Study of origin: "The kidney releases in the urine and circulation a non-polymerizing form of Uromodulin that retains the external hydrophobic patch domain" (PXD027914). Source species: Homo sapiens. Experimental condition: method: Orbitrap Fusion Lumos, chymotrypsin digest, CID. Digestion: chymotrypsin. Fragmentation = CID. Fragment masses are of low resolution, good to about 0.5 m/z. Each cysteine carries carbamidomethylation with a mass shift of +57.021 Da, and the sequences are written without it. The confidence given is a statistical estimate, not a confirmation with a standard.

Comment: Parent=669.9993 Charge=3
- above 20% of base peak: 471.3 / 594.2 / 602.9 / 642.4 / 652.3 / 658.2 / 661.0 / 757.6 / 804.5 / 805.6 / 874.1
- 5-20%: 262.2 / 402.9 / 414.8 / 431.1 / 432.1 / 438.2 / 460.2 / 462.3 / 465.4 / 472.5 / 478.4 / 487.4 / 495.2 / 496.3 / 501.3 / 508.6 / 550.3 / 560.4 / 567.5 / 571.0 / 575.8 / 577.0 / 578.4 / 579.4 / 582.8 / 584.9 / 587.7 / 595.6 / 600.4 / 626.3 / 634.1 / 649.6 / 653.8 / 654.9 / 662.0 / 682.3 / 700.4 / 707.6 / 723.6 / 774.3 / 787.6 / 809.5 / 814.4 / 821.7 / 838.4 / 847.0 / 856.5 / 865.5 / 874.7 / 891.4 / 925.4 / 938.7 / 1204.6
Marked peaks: [(495.2, "y4"), (594.2, "y5"), (804.5, "y7"), (402.9, "y7^2+"), (891.4, "y8"), (723.6, "y13^2+"), (774.3, "y14^2+"), (809.5, "y15^2+"), (874.1, "y16^2+"), (462.3, "b4"), (700.4, "b6"), (414.8, "b7^2+"), (465.4, "b8^2+"), (508.6, "b9^2+"), (1204.6, "b11"), (602.9, "b11^2+"), (757.6, "b14^2+"), (821.7, "b15^2+"), (938.7, "b17^2+"), (682.3, "b6-18"), (550.3, "b10-18^2+"), (642.4, "b12-18^2+"), (262.2, "b2 or y2-18"), (707.6, "y6 or b13^2+"), (805.6, "y7 iso1")]
First choice: TCEATHKTSTSPIVKSFN
Match confidence: 99%
Modified residues: only the fixed ones | Chemical formula: C85H138N24O30S | Monoisotopic mass: 2006.9731 Da | Precursor mass error: +1.5 ppm | Explained intensity: 44% | Neutral mass: 2006.976 Da | Peptide ends: one end was not made by the enzyme | Order taken from the database: T1-C2, P12-I13, S16-F17